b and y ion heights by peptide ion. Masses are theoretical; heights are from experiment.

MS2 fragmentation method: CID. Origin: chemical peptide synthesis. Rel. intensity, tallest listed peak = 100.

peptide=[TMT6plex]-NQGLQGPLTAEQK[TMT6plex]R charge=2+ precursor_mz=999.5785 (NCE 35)
{344.213, 19} [b1]
{472.272, 26} [b2]
{529.293, 31} [b3]
{532.377, 16} [y2]
{586.353, 1} [y8^2]
{614.864, 15} [y9^2]
{642.377, 62} [b4]
{660.435, 64} [y3]
{678.893, 5} [y10^2]
{735.435, 7} [y11^2]
{763.946, 15} [y12^2]
{770.436, 90} [b5]
{789.478, 20} [y4]
{827.457, 63} [b6]
{827.976, 23} [y13^2]
{860.515, 32} [y5]
{912.523, 56} [b13^2]
{924.510, 10} [b7]
{961.563, 41} [y6]
{1037.594, 21} [b8]
{1074.647, 7} [y7]
{1138.642, 19} [b9]
{1171.700, 43} [y8]
{1209.679, 14} [b10]
{1228.721, 100} [y9]
{1338.721, 43} [b11]
{1356.780, 33} [y10]
{1466.780, 9} [b12]
{1469.864, 10} [y11]
{1526.885, 23} [y12]
{1654.944, 7} [y13]
{1824.038, 23} [b13]

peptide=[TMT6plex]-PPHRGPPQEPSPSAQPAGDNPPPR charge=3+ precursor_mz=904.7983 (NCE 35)
{290.664, 2} [y5^2]
{348.177, 2} [y6^2]
{359.222, 1} [b4^2]
{369.224, 4} [y3]
{466.277, 18} [y4]
{484.785, 1} [b7^2]
{548.814, 6} [b8^2]
{560.281, 5} [y11^2]
{580.320, 39} [y5]
{603.797, 2} [y12^2]
{613.336, 35} [b9^2]
{652.323, 3} [y13^2]
{661.862, 9} [b10^2]
{695.839, 12} [y14^2]
{705.378, 8} [b11^2]
{717.436, 3} [b4]
{744.365, 14} [y15^2]
{752.369, 4} [y7]
{753.904, 1} [b12^2]
{774.457, 8} [b5]
{797.420, 23} [b13^2]
{808.887, 16} [y16^2]
{823.406, 3} [y8]
{832.939, 23} [b14^2]
{871.510, 31} [b6]
{872.916, 100} [y17^2]
{896.968, 11} [b15^2]
{920.458, 22} [y9]
{921.442, 8} [y18^2]
{968.563, 3} [b7]
{969.969, 6} [y19^2]
{981.013, 5} [b17^2]
{998.480, 2} [y20^2]
{1048.517, 3} [y10]
{1067.037, 70} [b19^2]
{1076.530, 2} [y21^2]
{1096.621, 2} [b8]
{1119.554, 2} [y11]
{1124.059, 33} [b20^2]
{1145.060, 2} [y22^2]
{1172.585, 3} [b21^2]
{1193.586, 12} [y23^2]
{1206.586, 2} [y12]
{1225.664, 10} [b9]
{1269.638, 3} [b23^2]
{1303.639, 4} [y13]
{1390.671, 1} [y14]
{1409.749, 2} [b11]
{1487.724, 19} [y15]
{1995.952, 2} [y20]

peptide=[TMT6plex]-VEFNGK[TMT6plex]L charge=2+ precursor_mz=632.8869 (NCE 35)
{329.239, 37} [b1]
{458.281, 62} [b2]
{489.360, 11} [y2]
{546.381, 33} [y3]
{567.340, 100} [b6^2]
{605.350, 25} [b3]
{660.424, 26} [y4]
{719.393, 18} [b4]
{776.414, 7} [b5]
{807.493, 61} [y5]
{936.535, 69} [y6]

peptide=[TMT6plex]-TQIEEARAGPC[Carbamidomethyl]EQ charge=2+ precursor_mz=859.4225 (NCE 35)
{331.218, 10} [b1]
{436.150, 1} [y3]
{444.703, 1} [y8^2]
{459.276, 23} [b2]
{529.296, 9} [b7^2]
{533.202, 11} [y4]
{564.814, 3} [b8^2]
{572.361, 17} [b3]
{573.746, 6} [y10^2]
{590.224, 7} [y5]
{593.325, 4} [b9^2]
{641.851, 2} [b10^2]
{661.261, 7} [y6]
{701.403, 41} [b4]
{721.867, 17} [b11^2]
{786.388, 100} [b12^2]
{817.362, 11} [y7]
{830.446, 63} [b5]
{888.399, 67} [y8]
{901.483, 13} [b6]
{1017.442, 28} [y9]
{1057.584, 13} [b7]
{1128.621, 10} [b8]
{1146.484, 23} [y10]
{1185.642, 9} [b9]
{1259.568, 16} [y11]
{1387.627, 10} [y12]

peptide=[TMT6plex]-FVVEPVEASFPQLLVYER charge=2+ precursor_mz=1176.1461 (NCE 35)
{377.239, 17} [b1]
{467.225, 3} [y3]
{476.307, 28} [b2]
{566.293, 5} [y4]
{575.375, 29} [b3]
{679.377, 4} [y5]
{704.418, 68} [b4]
{775.914, 1} [y13^2]
{792.461, 3} [y6]
{801.471, 5} [b5]
{900.539, 9} [b6]
{920.520, 1} [y7]
{1017.573, 29} [y8]
{1029.582, 17} [b7]
{1100.619, 12} [b8]
{1164.641, 5} [y9]
{1187.651, 5} [b9]
{1251.673, 14} [y10]
{1322.710, 23} [y11]
{1334.719, 9} [b10]
{1451.753, 11} [y12]
{1550.821, 4} [y13]
{1559.831, 2} [b12]
{1647.874, 100} [y14]
{1672.915, 3} [b13]
{1776.917, 25} [y15]
{1785.999, 4} [b14]
{1875.985, 21} [y16]
{1885.067, 3} [b15]
{1975.053, 11} [y17]

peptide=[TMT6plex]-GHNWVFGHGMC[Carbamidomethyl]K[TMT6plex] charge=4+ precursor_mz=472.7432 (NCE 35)
{212.629, 2} [b2^2]
{268.657, 9} [y2^2]
{269.650, 17} [b3^2]
{355.844, 1} [y7^3]
{362.688, 57} [y4^2]
{376.276, 8} [y1]
{388.867, 5} [y8^3]
{407.875, 19} [b9^3]
{412.224, 15} [b5^2]
{424.251, 22} [b2]
{431.217, 12} [y5^2]
{451.556, 7} [b10^3]
{459.728, 13} [y6^2]
{488.907, 2} [y10^3]
{504.899, 2} [b11^3]
{514.269, 2} [b7^2]
{533.262, 84} [y7^2]
{534.594, 21} [y11^3]
{536.306, 18} [y2]
{538.294, 14} [b3]
{582.799, 100} [b8^2]
{611.309, 5} [b9^2]
{667.347, 4} [y3]
{675.836, 16} [y9^2]
{676.830, 9} [b10^2]
{724.368, 8} [y4]
{732.858, 1} [y10^2]

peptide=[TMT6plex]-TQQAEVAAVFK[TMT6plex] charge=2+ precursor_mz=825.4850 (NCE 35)
{331.218, 14} [b1]
{376.276, 41} [y1]
{432.281, 3} [y6^2]
{459.276, 26} [b2]
{523.344, 87} [y2]
{587.335, 42} [b3]
{596.350, 12} [y9^2]
{622.413, 53} [y3]
{658.372, 33} [b4]
{660.380, 5} [y10^2]
{693.450, 70} [y4]
{764.487, 84} [y5]
{787.415, 100} [b5]
{863.555, 50} [y6]
{886.483, 64} [b6]
{957.520, 66} [b7]
{992.598, 29} [y7]
{1028.557, 68} [b8]
{1063.635, 41} [y8]
{1127.626, 68} [b9]
{1191.693, 20} [y9]
{1274.694, 28} [b10]
{1319.752, 17} [y10]

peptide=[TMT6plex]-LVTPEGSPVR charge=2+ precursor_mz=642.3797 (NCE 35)
{343.254, 51} [b1]
{371.240, 6} [y3]
{442.323, 47} [b2]
{458.272, 2} [y4]
{515.294, 100} [y5]
{543.370, 50} [b3]
{741.389, 62} [y7]
{769.466, 72} [b5]
{826.487, 10} [b6]
{842.437, 56} [y8]
{913.519, 41} [b7]
{941.505, 76} [y9]
{1010.572, 2} [b8]
{1109.640, 21} [b9]

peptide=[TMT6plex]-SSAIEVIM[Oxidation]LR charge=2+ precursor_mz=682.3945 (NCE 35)
{288.203, 8} [y2]
{317.202, 18} [b1]
{388.720, 2} [y6^2]
{404.234, 16} [b2]
{435.238, 4} [y3]
{445.262, 3} [y7^2]
{475.271, 33} [b3]
{548.323, 10} [y4]
{588.355, 34} [b4]
{717.398, 100} [b5]
{776.433, 22} [y6]
{816.466, 63} [b6]
{889.518, 22} [y7]
{929.551, 54} [b7]
{960.555, 14} [y8]
{1047.587, 19} [y9]
{1076.586, 21} [b8]
{1189.670, 19} [b9]

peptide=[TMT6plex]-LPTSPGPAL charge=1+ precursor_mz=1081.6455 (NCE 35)
{343.254, 21} [b1]
{357.213, 3} [y4]
{440.307, 4} [b2]
{454.266, 75} [y5]
{541.355, 35} [b3]
{628.387, 89} [b4]
{725.440, 2} [b5]
{739.398, 100} [y8]
{782.461, 23} [b6]
{879.514, 2} [b7]
{950.551, 40} [b8]

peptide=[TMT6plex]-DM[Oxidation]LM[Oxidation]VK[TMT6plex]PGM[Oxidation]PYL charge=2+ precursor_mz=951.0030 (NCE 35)
{295.165, 1} [y2]
{345.197, 22} [b1]
{392.218, 12} [y3]
{492.233, 6} [b2]
{539.253, 2} [y4]
{596.275, 2} [y5]
{605.317, 27} [b3]
{681.880, 10} [b8^2]
{693.328, 61} [y6]
{752.352, 10} [b4]
{755.398, 100} [b9^2]
{778.908, 3} [y11^2]
{803.924, 7} [b10^2]
{851.420, 17} [b5]
{885.456, 58} [b11^2]
{1050.586, 29} [y7]
{1149.654, 10} [y8]
{1208.678, 78} [b6]
{1296.689, 6} [y9]
{1362.753, 2} [b8]
{1409.773, 2} [y10]
{1509.788, 9} [b9]
{1556.809, 9} [y11]

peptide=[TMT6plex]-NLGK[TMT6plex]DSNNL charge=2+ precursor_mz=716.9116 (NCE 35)
{344.213, 11} [b1]
{436.292, 5} [b4^2]
{457.297, 6} [b2]
{493.805, 100} [b5^2]
{514.319, 2} [b3]
{537.321, 6} [b6^2]
{545.309, 2} [y8^2]
{594.343, 63} [b7^2]
{651.364, 72} [b8^2]
{871.577, 1} [b4]
{919.505, 2} [y6]
{976.526, 10} [y7]
{986.604, 3} [b5]
{1073.635, 1} [b6]
{1089.610, 7} [y8]
{1187.678, 2} [b7]

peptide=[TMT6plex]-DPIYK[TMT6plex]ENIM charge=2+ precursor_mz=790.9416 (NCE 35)
{345.197, 66} [b1]
{442.250, 4} [b2]
{513.778, 4} [y6^2]
{538.331, 12} [b5^2]
{555.334, 10} [b3]
{602.853, 35} [b6^2]
{618.847, 4} [y8^2]
{659.874, 77} [b7^2]
{716.416, 95} [b8^2]
{718.397, 13} [b4]
{863.486, 13} [y5]
{1026.549, 17} [y6]
{1075.655, 2} [b5]
{1139.633, 2} [y7]
{1204.698, 1} [b6]
{1236.686, 100} [y8]

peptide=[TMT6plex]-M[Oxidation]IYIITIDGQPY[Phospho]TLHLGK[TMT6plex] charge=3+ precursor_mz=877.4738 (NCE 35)
{342.224, 5} [y4^2]
{376.276, 43} [y1]
{377.206, 14} [b1]
{433.297, 41} [y2]
{449.290, 3} [y6^2]
{490.290, 12} [b2]
{546.381, 39} [y3]
{570.804, 9} [y7^2]
{619.331, 100} [y8^2]
{653.353, 13} [b3]
{683.440, 44} [y4]
{711.871, 82} [y10^2]
{766.437, 30} [b4]
{769.384, 36} [y11^2]
{796.524, 21} [y5]
{879.521, 4} [b5]
{897.572, 14} [y6]
{932.992, 8} [y14^2]
{980.569, 20} [b6]
{989.534, 5} [y15^2]
{1043.020, 21} [b15^2]
{1093.653, 9} [b7]
{1099.562, 31} [b16^2]
{1127.608, 18} [y17^2]
{1140.602, 12} [y7]
{1208.680, 42} [b8]
{1237.654, 57} [y8]
{1265.701, 8} [b9]
{1365.713, 4} [y9]
{1393.760, 40} [b10]
{1422.734, 4} [y10]
{1490.813, 1} [b11]
{1537.761, 3} [y11]